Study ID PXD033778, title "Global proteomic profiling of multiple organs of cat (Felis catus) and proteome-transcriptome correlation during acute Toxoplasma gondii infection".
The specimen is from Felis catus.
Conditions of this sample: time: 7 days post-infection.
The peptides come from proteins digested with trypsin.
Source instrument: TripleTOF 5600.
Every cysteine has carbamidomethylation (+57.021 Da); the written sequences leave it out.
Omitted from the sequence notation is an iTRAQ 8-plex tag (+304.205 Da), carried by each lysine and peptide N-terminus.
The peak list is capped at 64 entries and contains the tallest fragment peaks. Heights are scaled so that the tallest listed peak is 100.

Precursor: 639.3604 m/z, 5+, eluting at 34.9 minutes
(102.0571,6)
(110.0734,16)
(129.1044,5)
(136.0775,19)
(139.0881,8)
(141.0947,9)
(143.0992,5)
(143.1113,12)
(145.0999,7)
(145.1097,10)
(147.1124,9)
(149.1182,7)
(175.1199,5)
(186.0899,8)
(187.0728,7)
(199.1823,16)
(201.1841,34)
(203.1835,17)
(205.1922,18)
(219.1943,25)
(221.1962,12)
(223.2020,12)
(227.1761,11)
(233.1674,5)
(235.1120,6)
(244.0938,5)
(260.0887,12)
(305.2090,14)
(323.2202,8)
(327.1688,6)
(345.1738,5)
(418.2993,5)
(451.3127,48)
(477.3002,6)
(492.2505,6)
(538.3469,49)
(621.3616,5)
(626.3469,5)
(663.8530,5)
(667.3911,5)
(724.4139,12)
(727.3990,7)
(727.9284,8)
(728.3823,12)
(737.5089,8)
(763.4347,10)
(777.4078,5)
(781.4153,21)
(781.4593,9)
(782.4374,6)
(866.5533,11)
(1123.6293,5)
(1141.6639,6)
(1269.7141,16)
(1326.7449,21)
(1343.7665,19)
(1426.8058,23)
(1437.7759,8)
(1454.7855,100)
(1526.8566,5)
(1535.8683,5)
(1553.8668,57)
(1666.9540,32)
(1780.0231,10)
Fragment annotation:
451.3127 y1 +K
538.3469 y2 +S
667.3911 y3 +E
724.4139 y4 +G
1526.8566 y12
737.5089 b1 +K
866.5533 b2 +E
477.3002 b3++ +S
1141.6639 b5 +TS
1269.7141 b6 +Q
1326.7449 b7 +G
1454.7855 b8 +Q
1553.8668 b9 +V
1666.9540 b10 +L
1780.0231 b11 +L
763.4347 y5-H2O
1437.7759 b8-NH3
1535.8683 b9-H2O
1426.8058 a8
187.0728 internal GE
227.1761 internal LL
244.0938 internal GGE
260.0887 internal SDG
305.2090 tag ion
Matches: {"KESTSQGQVLLIFSDGLGGESK": "99%"}
Modified residues: only the fixed ones
Molecular formula: C119[13C]21H234N35[15N]3O45
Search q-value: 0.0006
Observed mass: 3191.766 Da
Order not fixed by the main ion series: T4-S5, I12-G18